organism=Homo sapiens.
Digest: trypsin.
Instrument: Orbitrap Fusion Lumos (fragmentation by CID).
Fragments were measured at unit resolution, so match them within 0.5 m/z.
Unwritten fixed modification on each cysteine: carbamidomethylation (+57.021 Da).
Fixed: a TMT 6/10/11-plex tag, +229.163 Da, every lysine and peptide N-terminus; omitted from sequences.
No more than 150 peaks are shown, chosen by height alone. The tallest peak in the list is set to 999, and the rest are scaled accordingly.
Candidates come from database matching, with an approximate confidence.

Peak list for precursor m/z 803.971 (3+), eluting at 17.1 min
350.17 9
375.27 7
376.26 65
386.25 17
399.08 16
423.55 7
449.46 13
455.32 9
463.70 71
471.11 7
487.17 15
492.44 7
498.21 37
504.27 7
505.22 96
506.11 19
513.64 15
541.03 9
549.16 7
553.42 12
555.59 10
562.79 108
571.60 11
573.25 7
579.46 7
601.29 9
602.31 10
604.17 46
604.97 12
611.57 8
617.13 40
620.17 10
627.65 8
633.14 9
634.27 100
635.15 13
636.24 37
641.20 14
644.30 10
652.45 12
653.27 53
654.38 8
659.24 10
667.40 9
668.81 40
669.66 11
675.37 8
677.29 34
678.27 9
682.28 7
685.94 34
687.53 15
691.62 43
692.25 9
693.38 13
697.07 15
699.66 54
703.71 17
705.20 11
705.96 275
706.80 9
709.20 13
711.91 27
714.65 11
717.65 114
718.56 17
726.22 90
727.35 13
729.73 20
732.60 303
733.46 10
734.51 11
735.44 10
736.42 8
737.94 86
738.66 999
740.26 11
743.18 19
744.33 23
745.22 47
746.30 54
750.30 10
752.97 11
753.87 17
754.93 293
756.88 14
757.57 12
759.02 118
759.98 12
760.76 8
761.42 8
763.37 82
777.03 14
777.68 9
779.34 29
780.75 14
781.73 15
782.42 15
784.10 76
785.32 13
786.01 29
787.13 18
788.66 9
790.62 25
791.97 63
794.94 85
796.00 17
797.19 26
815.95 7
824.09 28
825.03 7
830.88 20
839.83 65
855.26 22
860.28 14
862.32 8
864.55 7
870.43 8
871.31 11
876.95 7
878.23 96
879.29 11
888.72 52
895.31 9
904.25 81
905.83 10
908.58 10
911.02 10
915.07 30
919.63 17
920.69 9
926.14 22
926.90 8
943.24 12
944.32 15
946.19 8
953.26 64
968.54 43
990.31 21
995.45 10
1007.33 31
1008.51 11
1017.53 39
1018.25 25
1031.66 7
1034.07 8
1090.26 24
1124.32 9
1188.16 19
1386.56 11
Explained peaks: 717.65 b9-H3PO4^2 | 562.79 b7-H3PO4^2 | 634.27 y3 | 505.22 y2 | 878.23 y5 | 763.37 y4 | 904.25 b12-H3PO4^2 | 463.70 b5^2 | 376.26 y1 | 839.83 b11-H3PO4^2 | 953.26 b12^2 | 746.30 y4-NH3 | 653.27 b8-H3PO4^2 | 888.72 b11^2 | 745.22 y4-H2O | 498.21 b6-H3PO4^2 | 1007.33 y6 | 779.34 b4-H2O | 824.09 b10^2 | 797.19 b4 | 506.11 y2 iso1 | 635.15 y3 iso1 | 1008.51 y6 iso1 | 879.29 y5 iso1
Assignment: RS(+79.97)EDES(+79.97)ET(+79.97)EDEEEK 98%
Molecular formula: C81[13C]8H145N20[15N]2O49P3
Calculated mass: 2408.8953 Da
Explained intensity: 25%
Source protein: DNA replication licensing factor MCM3 (MCM3, P25205)
Position in protein: 667-680
Taxon: Homo sapiens
Measured neutral mass: 2408.891 Da
Residues whose order the peaks leave open: R1-D4, S6-T8